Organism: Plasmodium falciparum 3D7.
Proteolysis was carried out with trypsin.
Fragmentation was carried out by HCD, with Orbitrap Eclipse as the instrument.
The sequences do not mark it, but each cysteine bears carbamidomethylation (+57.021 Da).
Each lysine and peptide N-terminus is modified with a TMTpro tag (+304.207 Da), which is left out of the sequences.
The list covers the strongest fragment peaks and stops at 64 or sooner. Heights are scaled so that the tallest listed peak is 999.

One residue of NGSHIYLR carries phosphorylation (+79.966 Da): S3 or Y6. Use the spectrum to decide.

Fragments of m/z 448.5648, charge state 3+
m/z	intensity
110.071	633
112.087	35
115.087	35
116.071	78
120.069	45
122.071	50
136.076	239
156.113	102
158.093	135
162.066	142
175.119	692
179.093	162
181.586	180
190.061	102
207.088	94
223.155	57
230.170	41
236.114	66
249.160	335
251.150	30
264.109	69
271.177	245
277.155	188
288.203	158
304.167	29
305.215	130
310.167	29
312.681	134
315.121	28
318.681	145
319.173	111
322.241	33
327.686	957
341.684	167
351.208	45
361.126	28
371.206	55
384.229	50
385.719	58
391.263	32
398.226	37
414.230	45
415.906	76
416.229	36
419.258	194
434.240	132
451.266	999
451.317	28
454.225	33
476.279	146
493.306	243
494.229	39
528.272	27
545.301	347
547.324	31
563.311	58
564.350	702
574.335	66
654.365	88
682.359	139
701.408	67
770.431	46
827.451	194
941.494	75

The ions y3 at 451.266, y4 at 564.350 and y5 at 701.408 fit S3 and not Y6. The residue carrying it is S3: NGS[Phospho]HIYLR.

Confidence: high
Matched peaks:
* 110.071 = imm. H
* 112.087 = imm. R-NH3
* 136.076 = imm. Y
* 158.093 = y1-NH3
* 175.119 = y1
* 223.155 = int HI-CO
* 249.160 = int IY-CO
* 251.150 = int HI
* 271.177 = y2-NH3
* 277.155 = int IY
* 288.203 = y2
* 305.215 = whole tag
* 341.684 = b4-H3PO4++
* 351.208 = y5++
* 385.719 = y6-H3PO4++
* 391.263 = a1
* 398.226 = b5-H3PO4++
* 414.230 = y7-H3PO4++
* 415.906 = precursor-H3PO4+++
* 419.258 = b1
* 434.240 = y3-NH3
* 451.266 = y3
* 476.279 = b2
* 545.301 = b3-H3PO4
* 547.324 = y4-NH3
* 564.350 = y4
* 682.359 = b4-H3PO4
* 701.408 = y5
* 770.431 = y6-H3PO4
* 827.451 = y7-H3PO4